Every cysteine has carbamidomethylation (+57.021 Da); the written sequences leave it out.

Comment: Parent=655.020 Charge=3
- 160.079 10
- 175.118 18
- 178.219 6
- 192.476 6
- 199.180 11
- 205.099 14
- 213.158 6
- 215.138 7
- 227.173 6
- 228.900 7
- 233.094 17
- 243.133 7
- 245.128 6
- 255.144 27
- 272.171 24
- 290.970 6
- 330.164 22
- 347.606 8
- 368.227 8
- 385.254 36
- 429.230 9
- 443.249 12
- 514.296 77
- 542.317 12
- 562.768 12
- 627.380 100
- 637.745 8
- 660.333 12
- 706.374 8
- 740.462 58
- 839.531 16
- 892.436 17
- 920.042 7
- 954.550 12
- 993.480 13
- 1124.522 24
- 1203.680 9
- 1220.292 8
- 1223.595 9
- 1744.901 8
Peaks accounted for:
| m/z | ion |
|---|---|
| 175.118 | y(1) +R |
| 272.171 | y(2) +P |
| 385.254 | y(3) +I |
| 514.296 | y(4) +E |
| 627.380 | y(5) +I |
| 740.462 | y(6) +L |
| 839.531 | y(7) +V |
| 954.550 | y(8) +D |
| 233.094 | b(2) +MT |
| 660.333 | b(6) |
| 1124.522 | b(10) |
| 562.768 | b(10)^2 |
| 1223.595 | b(11) +V |
| 255.144 | y(2)-NH3 |
| 368.227 | y(3)-NH3 |
| 542.317 | y(9)-H2O^2 |
| 205.099 | a(2) |
| 199.180 | LI-CO internal |
| 213.158 | VL internal |
| 215.138 | LT internal |
| 227.173 | LI internal |
| 243.133 | IE internal |
Peptide call: MTADKLTTFDVLIEIPR (prob. 99%)
Modified residues: none | Protein: Inorganic pyrophosphatase (ppa, A5FJW5) | Organism: Flavobacterium johnsoniae

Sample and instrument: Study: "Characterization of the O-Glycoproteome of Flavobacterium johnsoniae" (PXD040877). Derived from Flavobacterium johnsoniae UW101. Conditions of this sample: strain: UW101; material: soluble fraction; extract: SDS-PAGE gel bands, trypsin digest. Enzyme: trypsin. Analysis was carried out on Orbitrap Fusion Lumos.